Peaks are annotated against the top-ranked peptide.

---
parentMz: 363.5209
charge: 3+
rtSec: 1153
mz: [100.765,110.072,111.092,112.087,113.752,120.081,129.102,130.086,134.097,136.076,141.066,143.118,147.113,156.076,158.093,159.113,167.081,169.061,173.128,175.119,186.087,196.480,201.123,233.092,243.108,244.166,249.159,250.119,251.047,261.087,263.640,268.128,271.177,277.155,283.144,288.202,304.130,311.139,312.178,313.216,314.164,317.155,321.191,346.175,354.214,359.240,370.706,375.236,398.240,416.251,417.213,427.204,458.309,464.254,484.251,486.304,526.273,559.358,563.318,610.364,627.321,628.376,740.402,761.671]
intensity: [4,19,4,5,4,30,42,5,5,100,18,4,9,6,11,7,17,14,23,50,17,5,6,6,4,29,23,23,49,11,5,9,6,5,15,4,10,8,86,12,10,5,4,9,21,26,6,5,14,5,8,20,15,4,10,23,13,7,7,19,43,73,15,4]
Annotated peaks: imm(H) 110.072, imm(R-NH3) 112.087, imm(Y) 136.076, a(2) 158.093, b(2)-NH3 169.061, y(1) 175.119, b(2) 186.087, y(4)++ 263.640, y(2) 312.178, y(5)++ 314.164, y(6)++ 370.706, y(3) 427.204, y(4) 526.273, y(5) 627.321, y(6) 740.402
Top candidate: ANYLTVDHR - 99%
Mods: none
Calculated monoisotopic mass: 1087.5411 Da
Mass error: -0.2 ppm
Share of listed intensity explained: 38%
Taxon: Mycobacterium tuberculosis
Order not fixed by the main ion series: A1-N2

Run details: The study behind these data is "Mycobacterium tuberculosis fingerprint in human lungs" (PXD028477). Species in the dataset: Homo sapiens and Mycobacterium tuberculosis H37Rv. The peptides result from digestion with trypsin. Acquisition was done on Q Exactive HF-X.